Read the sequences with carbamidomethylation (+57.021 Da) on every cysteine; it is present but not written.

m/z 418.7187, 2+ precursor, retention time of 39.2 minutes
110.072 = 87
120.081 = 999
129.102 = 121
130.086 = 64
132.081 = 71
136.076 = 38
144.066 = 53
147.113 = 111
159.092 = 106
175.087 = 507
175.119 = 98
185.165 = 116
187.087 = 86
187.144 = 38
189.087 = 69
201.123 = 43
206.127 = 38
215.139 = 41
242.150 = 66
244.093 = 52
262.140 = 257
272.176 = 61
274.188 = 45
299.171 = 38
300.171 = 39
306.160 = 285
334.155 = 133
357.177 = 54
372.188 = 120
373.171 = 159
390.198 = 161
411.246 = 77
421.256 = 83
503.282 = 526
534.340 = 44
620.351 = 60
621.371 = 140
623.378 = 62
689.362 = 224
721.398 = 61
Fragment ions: {"120.081": "imm F", "175.119": "y1", "201.123": "a2", "721.398": "y6"}
Call: DITNAFR - 40%; or DGELFVR with an M+1 precursor - 20%
More than one sequence is compatible with the scan.

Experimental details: Source species: Mus musculus. The study maps proteins near the Toxoplasma gondii parasitophorous vacuole membrane in infected mouse bone marrow-derived dendritic cells primed in different ways (unprimed, Pam3CSK4, IFN gamma, IFN gamma plus Pam3CSK4). Vacuole membrane regions or GBP2-positive vacuole regions were photo-biotinylated by AutoSTOMP, enriched and identified by label-free proteomics. Only one run is deposited here. Sample conditions: strain: T. gondii ME49 expressing GFP and luciferase; material: bone marrow-derived dendritic cells; treatment: Toxoplasma gondii infection; time: 2 h post-infection. Proteolysis: trypsin. Instrument used: Q Exactive HF. Fragmentation used: HCD.